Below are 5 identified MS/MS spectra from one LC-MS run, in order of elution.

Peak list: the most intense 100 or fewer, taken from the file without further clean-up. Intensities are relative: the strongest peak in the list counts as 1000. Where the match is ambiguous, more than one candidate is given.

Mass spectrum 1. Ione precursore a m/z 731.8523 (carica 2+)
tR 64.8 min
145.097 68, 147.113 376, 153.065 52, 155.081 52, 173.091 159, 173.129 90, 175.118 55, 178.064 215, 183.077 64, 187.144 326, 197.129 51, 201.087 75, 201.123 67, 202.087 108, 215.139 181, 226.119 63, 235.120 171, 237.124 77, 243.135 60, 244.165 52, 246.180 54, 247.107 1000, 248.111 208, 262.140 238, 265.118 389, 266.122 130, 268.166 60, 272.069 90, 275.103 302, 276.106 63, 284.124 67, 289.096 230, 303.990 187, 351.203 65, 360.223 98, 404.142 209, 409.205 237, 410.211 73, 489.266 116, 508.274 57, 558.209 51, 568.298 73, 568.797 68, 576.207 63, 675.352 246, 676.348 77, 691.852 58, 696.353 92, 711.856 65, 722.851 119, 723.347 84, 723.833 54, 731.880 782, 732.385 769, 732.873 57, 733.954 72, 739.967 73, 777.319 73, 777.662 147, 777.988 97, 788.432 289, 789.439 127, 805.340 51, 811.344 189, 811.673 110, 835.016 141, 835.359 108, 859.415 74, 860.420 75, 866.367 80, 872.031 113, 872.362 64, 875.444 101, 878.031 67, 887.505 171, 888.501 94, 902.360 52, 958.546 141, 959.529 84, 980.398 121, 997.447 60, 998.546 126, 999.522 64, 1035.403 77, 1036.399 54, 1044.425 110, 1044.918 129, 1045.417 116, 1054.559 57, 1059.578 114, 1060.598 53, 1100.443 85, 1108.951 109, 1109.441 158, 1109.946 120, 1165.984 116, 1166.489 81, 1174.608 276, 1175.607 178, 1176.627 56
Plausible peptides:
* C(cam)QDTAVLWENVK - 0.99
Fragment annotation: 147.113 (y1), 246.180 (y2), 272.069 (b2-NH3), 289.096 (b2), 360.223 (y3), 489.266 (y4), 576.207 (b5), 675.352 (y5), 722.851 (parent-H2O(2+)), 723.347 (parent-H2O(2+) 13C), 788.432 (y6), 789.439 (y6 13C), 887.505 (y7), 888.501 (y7 13C), 958.546 (y8), 1059.578 (y9), 1174.608 (y10), 1175.607 (y10 13C)

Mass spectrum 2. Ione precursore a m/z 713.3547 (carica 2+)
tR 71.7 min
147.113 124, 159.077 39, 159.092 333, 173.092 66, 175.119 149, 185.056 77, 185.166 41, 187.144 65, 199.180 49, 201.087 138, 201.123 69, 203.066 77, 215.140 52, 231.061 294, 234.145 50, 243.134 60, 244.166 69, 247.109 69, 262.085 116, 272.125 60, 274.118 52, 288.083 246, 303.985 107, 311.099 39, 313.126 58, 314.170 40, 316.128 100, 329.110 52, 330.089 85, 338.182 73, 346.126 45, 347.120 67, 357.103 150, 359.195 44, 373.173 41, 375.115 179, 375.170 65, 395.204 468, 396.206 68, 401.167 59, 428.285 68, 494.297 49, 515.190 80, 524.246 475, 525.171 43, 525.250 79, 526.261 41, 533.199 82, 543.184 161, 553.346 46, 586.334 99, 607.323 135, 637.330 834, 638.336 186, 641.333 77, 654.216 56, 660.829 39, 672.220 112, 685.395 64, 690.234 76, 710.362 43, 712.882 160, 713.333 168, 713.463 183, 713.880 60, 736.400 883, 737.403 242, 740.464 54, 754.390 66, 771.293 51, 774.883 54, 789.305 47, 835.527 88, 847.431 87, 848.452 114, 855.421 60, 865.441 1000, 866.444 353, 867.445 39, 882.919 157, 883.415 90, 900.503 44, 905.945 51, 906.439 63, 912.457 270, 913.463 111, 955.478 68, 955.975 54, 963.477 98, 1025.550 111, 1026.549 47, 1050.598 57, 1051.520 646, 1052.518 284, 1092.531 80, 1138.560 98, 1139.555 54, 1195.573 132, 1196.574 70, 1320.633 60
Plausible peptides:
* AEAELGTFPSTFR - 0.90
Fragment annotation: 173.092 (a2), 175.119 (y1), 201.087 (b2), 272.125 (b3), 373.173 (a4), 401.167 (b4), 607.323 (y5), 754.390 (y6), 912.457 (y8), 913.463 (y8 13C), 1025.550 (y9), 1026.549 (y9 13C)
Another precursor seems to contribute: DDGSWEVIEGYR/2 at m/z 713.32, with 231.061 (b2), 288.083 (b3), 338.182 (y2), 375.115 (b4), 395.204 (y3), 524.246 (y4), 637.330 (y5), 690.234 (b6), 736.400 (y6), 789.305 (b7), 865.441 (y7), 1051.520 (y8), 1138.560 (y9), 1195.573 (y10)

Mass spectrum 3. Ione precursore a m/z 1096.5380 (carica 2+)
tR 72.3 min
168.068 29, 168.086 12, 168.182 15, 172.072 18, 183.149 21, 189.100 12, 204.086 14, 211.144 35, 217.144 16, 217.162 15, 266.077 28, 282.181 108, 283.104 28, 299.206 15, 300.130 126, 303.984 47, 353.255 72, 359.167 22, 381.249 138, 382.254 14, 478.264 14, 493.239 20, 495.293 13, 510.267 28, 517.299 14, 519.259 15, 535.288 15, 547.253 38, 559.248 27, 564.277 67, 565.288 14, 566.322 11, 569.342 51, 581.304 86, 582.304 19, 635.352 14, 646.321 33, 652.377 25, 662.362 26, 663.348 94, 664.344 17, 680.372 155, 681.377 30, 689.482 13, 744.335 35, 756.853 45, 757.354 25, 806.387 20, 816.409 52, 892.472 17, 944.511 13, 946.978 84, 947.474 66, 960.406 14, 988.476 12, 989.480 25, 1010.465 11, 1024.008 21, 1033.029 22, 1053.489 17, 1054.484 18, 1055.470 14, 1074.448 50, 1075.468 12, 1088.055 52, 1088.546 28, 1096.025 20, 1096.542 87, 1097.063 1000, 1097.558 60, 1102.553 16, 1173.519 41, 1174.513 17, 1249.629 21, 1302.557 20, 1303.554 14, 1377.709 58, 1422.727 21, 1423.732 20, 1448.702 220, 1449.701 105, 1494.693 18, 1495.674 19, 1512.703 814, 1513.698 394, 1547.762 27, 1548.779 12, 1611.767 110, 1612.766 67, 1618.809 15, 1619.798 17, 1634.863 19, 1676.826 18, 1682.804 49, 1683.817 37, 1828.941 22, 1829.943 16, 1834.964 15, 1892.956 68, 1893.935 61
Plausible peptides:
* NGQPLAVPLEVNSEGYM(ox)TTR - 0.99
Fragment annotation: 172.072 (b2), 183.149 (int(PL-CO)), 211.144 (int(PL)), 282.181 (int(PLA)), 283.104 (b3-NH3), 300.130 (b3), 381.249 (int(PLAV)), 382.254 (int(PLAV) 13C), 493.239 (b5-NH3), 510.267 (b5), 564.277 (b6-NH3), 581.304 (b6), 582.304 (b6 13C), 652.377 (a7), 662.362 (b7-H2O), 663.348 (b7-NH3), 680.372 (b7), 681.377 (b7 13C), 744.335 (y6), 756.853 (y13(2+)), 757.354 (y13(2+) 13C), 806.387 (y14(2+)), 946.978 (y17(2+)), 947.474 (y17(2+) 13C), 960.406 (y8), 1074.448 (y9), 1096.542 (parent(2+)), 1173.519 (y10), 1174.513 (y10 13C), 1302.557 (y11), 1303.554 (y11 13C), 1448.702 (y13-CH4SO), 1449.701 (y13-CH4SO 13C), 1494.693 (y13-H2O), 1495.674 (y13-NH3), 1512.703 (y13), 1513.698 (y13 13C), 1547.762 (y14-CH4SO), 1548.779 (y14-CH4SO 13C), 1611.767 (y14), 1612.766 (y14 13C), 1618.809 (y15-CH4SO), 1682.804 (y15), 1683.817 (y15 13C), 1828.941 (y17-CH4SO), 1829.943 (y17-CH4SO 13C), 1892.956 (y17)

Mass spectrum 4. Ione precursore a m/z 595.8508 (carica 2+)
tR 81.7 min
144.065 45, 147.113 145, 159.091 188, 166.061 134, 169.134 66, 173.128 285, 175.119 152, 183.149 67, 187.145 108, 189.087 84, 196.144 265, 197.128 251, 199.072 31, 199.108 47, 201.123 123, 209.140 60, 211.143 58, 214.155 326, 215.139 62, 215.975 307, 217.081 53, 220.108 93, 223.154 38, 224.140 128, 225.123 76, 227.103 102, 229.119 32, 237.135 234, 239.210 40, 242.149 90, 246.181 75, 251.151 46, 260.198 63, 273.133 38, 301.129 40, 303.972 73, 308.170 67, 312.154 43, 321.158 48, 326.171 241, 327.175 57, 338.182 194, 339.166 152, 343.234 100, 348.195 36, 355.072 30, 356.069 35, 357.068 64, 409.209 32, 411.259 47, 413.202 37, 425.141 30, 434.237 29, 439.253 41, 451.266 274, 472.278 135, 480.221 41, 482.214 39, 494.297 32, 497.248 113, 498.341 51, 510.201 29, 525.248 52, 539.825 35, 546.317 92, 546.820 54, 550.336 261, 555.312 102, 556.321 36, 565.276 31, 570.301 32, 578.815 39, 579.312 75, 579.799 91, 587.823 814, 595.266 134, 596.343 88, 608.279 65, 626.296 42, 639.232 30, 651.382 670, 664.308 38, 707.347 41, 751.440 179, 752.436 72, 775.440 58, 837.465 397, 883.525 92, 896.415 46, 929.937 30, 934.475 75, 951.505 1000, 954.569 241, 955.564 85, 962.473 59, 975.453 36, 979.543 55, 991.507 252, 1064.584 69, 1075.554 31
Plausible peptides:
* VHAYIISFLK - 0.90
Fragment annotation: 147.113 (y1), 209.140 (a2), 237.135 (b2), 260.198 (y2), 308.170 (b3), 494.297 (y4), 546.317 (y9(2+)), 546.820 (y9(2+) 13C), 883.525 (y7), 954.569 (y8), 955.564 (y8 13C)
Another precursor seems to contribute: QINWTVLYR/2 at m/z 596.83, with 175.119 (y1), 242.149 (b2), 338.182 (y2), 451.266 (y3), 550.336 (y4), 651.382 (y5), 837.465 (y6), 951.505 (y7), 1064.584 (y8)

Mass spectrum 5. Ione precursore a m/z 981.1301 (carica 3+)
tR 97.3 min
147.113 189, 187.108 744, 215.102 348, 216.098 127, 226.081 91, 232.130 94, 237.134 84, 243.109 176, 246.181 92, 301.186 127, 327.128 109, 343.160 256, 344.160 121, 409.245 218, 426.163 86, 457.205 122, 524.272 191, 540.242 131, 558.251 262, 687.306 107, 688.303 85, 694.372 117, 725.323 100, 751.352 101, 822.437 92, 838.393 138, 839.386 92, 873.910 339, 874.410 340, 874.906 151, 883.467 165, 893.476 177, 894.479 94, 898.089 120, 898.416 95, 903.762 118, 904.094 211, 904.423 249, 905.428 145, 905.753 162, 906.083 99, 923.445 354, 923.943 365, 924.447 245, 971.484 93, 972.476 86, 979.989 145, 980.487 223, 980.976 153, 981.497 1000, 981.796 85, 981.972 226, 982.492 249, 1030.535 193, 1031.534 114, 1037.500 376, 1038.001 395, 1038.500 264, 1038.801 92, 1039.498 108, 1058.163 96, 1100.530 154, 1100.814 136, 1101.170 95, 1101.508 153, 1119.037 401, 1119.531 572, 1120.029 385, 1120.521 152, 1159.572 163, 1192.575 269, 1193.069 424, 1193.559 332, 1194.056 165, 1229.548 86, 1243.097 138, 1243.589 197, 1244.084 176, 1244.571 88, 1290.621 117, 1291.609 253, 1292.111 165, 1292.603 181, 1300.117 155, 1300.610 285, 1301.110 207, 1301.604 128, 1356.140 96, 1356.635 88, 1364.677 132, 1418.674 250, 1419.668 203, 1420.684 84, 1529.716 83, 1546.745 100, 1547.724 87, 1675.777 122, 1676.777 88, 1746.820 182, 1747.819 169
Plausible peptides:
* DVQNTFYDIVAEQGAMEHAQAVDYVK - 0.99
Fragment annotation: 147.113 (y1), 187.108 (a2), 215.102 (b2), 216.098 (int(NT)), 243.109 (int(QN)), 246.181 (y2), 343.160 (b3), 344.160 (int(QNT)), 409.245 (y3), 457.205 (b4), 524.272 (y4), 540.242 (b5-H2O), 558.251 (b5), 687.306 (b6-H2O), 694.372 (y6), 822.437 (y7), 838.393 (y15(2+)), 873.910 (y16(2+)), 874.410 (y16(2+) 13C), 874.906 (y16(2+) 13C2), 893.476 (y8), 894.479 (y8 13C), 923.445 (y17(2+)), 923.943 (y17(2+) 13C), 924.447 (y17(2+) 13C2), 971.484 (y18-NH3(2+)), 1030.535 (y9), 1031.534 (y9 13C), 1037.500 (y19(2+)), 1038.001 (y19(2+) 13C), 1038.500 (y19(2+) 13C2), 1119.037 (y20(2+)), 1119.531 (y20(2+) 13C), 1120.029 (y20(2+) 13C2), 1120.521 (y20(2+) 13C3), 1159.572 (y10), 1192.575 (y21(2+)), 1193.069 (y21(2+) 13C), 1243.097 (y22(2+)), 1243.589 (y22(2+) 13C), 1244.084 (y22(2+) 13C2), 1290.621 (y11), 1291.609 (y23-NH3(2+)), 1292.111 (y23-NH3(2+) 13C), 1292.603 (y23-NH3(2+) 13C2), 1300.117 (y23(2+)), 1300.610 (y23(2+) 13C), 1301.110 (y23(2+) 13C2), 1301.604 (y23(2+) 13C3), 1418.674 (y13), 1419.668 (y13 13C), 1529.716 (y14-NH3), 1546.745 (y14), 1675.777 (y15), 1676.777 (y15 13C), 1746.820 (y16), 1747.819 (y16 13C)

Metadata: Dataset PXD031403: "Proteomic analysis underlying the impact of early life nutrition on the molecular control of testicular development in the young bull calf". The sample under study is from Bos taurus. Testis tissue homogenized, digested with PreOmics iST kit; label-free DDA on Q Exactive HF-X with M-Class UPLC, C18 column, 85 min gradient. Sample details: material: testes parenchyma. Digested with trypsin. Fragmentation used: HCD.